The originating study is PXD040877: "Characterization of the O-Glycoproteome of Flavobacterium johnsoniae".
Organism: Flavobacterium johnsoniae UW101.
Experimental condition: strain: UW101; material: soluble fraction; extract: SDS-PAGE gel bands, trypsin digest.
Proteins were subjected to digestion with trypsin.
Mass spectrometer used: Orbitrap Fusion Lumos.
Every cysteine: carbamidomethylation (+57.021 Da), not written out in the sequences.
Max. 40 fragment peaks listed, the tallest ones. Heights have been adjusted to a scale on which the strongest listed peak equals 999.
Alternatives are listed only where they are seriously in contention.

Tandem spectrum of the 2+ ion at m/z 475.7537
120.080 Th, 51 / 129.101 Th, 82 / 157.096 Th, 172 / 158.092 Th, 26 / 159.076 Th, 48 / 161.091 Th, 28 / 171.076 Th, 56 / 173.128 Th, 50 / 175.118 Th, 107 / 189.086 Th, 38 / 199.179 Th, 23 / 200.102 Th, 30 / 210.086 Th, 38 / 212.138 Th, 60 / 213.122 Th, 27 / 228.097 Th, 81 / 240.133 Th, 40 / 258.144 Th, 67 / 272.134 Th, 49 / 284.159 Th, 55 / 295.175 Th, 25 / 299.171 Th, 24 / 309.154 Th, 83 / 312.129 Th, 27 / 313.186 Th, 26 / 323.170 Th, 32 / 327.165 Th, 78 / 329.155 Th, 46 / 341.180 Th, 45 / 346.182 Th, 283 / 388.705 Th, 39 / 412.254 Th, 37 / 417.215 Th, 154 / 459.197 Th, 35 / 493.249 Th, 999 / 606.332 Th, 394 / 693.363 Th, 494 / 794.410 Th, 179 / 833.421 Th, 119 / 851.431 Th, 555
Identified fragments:
120.080	F immonium
129.101	a_2
157.096	b_2
158.092	y_1-17
159.076	internal-GT
161.091	internal-TS-28
171.076	internal-TS-18
175.118	y_1
189.086	internal-TS
240.133	b_3-18
258.144	b_3
272.134	y_2-17
327.165	b_4-18
329.155	y_3-17
346.182	y_3
388.705	y_7-18(2+)
417.215	y_8-18(2+)
493.249	y_4
606.332	y_5
693.363	y_6
794.410	y_7
833.421	y_8-18
851.431	y_8
Matches:
* VGTSIFGNR	0.99
Modified residues: none; Formula: C41H67N13O13; Theoretical neutral mass: 949.4981 Da; Share of listed intensity explained: 85%; Bonds covered: 7 of 8; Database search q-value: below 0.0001; Protein match: Pyridoxal phosphate homeostasis protein (Fjoh_4142, A5FCB3); Protein's organism: Flavobacterium johnsoniae; Residues whose order the peaks leave open: G7-N8